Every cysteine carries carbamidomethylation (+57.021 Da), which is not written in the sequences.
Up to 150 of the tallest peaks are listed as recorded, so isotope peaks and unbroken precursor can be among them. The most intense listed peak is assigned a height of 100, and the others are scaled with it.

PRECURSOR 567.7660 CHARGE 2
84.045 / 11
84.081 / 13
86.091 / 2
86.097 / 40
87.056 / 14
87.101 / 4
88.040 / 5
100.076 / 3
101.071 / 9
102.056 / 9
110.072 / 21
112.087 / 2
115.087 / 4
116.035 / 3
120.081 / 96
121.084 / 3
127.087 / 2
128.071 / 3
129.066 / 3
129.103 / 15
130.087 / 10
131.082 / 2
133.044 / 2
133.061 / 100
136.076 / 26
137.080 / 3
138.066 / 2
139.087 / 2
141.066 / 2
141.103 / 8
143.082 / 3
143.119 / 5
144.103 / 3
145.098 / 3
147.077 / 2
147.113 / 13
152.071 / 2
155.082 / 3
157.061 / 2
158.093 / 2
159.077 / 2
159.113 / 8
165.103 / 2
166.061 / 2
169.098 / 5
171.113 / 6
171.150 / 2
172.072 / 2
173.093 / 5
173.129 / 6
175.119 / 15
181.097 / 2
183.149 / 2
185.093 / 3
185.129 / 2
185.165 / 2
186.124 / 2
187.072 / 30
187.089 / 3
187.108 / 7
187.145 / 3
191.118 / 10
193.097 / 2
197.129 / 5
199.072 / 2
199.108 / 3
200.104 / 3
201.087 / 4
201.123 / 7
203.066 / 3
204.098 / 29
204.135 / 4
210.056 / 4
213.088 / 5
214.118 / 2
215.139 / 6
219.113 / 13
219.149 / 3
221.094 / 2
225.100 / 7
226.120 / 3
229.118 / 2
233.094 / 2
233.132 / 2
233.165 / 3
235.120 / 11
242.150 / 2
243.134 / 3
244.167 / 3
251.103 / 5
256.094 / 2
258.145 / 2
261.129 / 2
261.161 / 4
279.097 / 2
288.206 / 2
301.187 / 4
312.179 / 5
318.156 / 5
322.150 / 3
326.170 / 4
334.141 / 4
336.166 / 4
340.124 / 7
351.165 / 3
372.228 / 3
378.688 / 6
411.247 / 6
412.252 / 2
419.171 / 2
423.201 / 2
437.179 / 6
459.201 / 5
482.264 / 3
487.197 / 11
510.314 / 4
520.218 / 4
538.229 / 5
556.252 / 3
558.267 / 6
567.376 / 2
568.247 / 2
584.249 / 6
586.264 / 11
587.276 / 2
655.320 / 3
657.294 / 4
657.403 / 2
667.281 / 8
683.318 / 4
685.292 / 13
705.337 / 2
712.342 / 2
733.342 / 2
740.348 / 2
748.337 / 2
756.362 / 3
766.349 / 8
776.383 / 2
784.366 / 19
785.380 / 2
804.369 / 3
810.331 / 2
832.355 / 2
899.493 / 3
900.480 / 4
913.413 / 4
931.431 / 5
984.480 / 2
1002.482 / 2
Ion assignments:
- y1, 133.061
- y2, 204.098
- y3, 351.165
- y6, 712.342
- b2, 199.108
- b3, 336.166
- b4, 423.201
- b5, 538.229
- b6, 685.292
- b7, 784.366
- b8, 931.431
- b9, 1002.482
- y1-NH3, 116.035
- y2-NH3, 187.072
- y3-NH3, 334.141
- b2-H2O, 181.097
- b3-H2O, 318.156
- b5-H2O, 520.218
- b6-H2O, 667.281
- b7-H2O, 766.349
- b8-H2O, 913.413
- a2, 171.113
- int. FA-CO, 191.118
- int. SD, 203.066
- int. FA, 219.113
- int. HS, 225.100
- int. PH, 235.120
- int. PHS, 322.150
- int. HSD, 340.124
- int. PHSD, 437.179
- int. HSDF, 487.197
- int. PHSDF, 584.249
- int. PHSDFV, 683.318
- N immonium, 87.056
- D immonium, 88.040
- H immonium, 110.072
- F immonium, 120.081
- F immonium iso1, 121.084
Candidates, best first:
* TPHSDFVFAN [0.99]
Formula: C52H71N13O16; Calculated mass: 1133.5142 Da; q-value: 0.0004; From protein: NADH dehydrogenase [ubiquinone] 1 alpha subcomplex subunit 10, mitochondrial (nuo-4, Q21233); Position in protein: 180-189; Species: Caenorhabditis elegans; Measured neutral mass: 1133.517 Da; Order not shown by the fragments: T1-P2

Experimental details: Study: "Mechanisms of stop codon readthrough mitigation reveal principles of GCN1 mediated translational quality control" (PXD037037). The study covers Caenorhabditis elegans and Homo sapiens. Proteins were digested with trypsin. Fragment spectra were generated by HCD and measured on Q Exactive HF.